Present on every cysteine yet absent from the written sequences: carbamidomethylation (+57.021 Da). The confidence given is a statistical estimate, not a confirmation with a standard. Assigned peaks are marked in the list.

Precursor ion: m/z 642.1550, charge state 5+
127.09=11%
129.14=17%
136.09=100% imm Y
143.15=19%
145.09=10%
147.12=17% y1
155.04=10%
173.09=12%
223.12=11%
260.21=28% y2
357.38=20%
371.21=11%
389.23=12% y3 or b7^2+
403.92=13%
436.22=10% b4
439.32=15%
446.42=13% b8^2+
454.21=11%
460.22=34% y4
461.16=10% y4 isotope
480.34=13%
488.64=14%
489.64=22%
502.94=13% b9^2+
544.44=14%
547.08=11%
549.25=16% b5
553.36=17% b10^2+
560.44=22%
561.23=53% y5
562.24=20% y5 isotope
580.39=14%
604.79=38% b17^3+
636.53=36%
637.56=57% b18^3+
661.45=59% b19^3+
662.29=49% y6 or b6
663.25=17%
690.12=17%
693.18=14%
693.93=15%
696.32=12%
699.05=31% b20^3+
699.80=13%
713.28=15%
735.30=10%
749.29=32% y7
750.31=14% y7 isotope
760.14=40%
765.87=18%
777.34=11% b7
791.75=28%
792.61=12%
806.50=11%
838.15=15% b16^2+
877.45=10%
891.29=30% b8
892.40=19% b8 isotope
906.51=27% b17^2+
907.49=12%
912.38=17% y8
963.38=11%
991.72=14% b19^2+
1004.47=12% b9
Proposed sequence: GIQHLLDNLTAAGKLEHVALLSYSTTAELK
Match confidence: 0.99
PTMs: none | Share of listed intensity explained: 58% | Bond coverage: 17 of 29 | Species: Drosophila melanogaster

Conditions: Species listed for the study: Drosophila melanogaster and Homo sapiens. Experimental condition: strain: S2. Digestion protease: trypsin. Mass spectrometer: Orbitrap Fusion. Expect fragment mass errors of up to 0.5 m/z.